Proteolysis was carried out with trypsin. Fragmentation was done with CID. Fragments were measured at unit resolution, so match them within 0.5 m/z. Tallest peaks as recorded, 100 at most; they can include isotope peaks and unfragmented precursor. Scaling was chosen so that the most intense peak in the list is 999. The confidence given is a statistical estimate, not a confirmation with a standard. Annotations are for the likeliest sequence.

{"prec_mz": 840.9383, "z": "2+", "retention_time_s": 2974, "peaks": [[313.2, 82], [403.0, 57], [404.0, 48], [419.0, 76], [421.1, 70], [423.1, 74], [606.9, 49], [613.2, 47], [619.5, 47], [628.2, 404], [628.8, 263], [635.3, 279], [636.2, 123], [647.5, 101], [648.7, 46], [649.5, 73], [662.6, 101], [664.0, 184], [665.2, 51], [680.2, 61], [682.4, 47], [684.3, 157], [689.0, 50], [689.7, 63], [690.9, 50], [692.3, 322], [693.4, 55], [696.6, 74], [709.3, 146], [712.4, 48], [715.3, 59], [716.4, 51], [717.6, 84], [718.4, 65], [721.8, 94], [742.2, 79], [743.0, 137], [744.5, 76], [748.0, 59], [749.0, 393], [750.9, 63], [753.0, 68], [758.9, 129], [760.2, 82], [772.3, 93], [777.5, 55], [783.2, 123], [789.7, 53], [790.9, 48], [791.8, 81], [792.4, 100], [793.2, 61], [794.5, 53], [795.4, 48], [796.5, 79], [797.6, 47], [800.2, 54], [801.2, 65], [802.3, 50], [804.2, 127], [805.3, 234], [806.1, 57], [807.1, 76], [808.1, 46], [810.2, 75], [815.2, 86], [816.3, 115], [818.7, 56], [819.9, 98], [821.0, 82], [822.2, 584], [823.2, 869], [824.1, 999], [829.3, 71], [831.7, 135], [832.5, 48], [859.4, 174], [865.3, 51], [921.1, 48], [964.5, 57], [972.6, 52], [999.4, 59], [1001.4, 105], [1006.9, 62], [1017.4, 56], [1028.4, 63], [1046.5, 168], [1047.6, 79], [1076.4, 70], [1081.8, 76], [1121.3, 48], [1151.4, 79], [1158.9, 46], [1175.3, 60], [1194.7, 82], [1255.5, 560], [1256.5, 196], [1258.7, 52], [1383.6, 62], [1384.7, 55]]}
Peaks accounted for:
y3: 423.1
y11 2+: 628.2
y5: 635.3
y5 13C: 636.2
y12 2+: 664.0
y13 2+: 692.3
b8: 709.3
y14 2+: 749.0
y6: 772.3
p-H2O 2+: 831.7
y7: 859.4
b11-H2O: 1028.4
b11: 1046.5
b11 13C: 1047.6
y11: 1255.5
y11 13C: 1256.5
b13: 1258.7
y13: 1383.6
y13 13C: 1384.7
Proposed sequence: IAIGAPGELSHPDTFR
Certainty: very strong, 99%
Modified residues: none
Molecular formula: C75H117N21O23
Calculated monoisotopic mass: 1679.8631 Da
Mass error: -0.6 ppm
Backbone bonds with an ion: 9 of 15